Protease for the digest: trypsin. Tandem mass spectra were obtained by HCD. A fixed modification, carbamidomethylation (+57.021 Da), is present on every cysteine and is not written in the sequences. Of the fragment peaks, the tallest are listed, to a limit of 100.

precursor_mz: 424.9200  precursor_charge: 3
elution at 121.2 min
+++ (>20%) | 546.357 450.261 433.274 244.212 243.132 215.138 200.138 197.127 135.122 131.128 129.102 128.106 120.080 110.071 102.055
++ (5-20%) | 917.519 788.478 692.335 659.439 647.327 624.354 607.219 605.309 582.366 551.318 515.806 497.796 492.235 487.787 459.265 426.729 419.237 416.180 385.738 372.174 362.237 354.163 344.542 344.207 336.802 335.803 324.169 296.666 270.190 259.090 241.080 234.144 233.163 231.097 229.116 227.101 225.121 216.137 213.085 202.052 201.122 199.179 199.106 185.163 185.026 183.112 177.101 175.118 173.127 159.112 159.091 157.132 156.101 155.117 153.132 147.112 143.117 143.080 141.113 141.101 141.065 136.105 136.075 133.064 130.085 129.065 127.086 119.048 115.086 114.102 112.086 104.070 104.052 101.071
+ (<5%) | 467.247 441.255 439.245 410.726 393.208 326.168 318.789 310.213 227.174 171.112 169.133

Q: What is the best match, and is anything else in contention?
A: ELIEELIAKSK
Posterior probability: 99%

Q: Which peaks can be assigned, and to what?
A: 102.055 a1, 129.102 y1-18, 130.085 y1-17, 147.112 y1, 215.138 a2, 225.121 b2-18, 234.144 y2, 243.132 b2, 344.207 y9^3+, 344.542 y9^3+ isotope, 354.163 internal IEE-18, 362.237 y3, 372.174 internal IEE, 385.738 y7-18^2+, 419.237 parent-17^3+, 433.274 y4, 450.261 y8-18^2+, 459.265 y8^2+, 467.247 b4-18, 515.806 y9^2+, 546.357 y5, 659.439 y6, 788.478 y7, 917.519 y8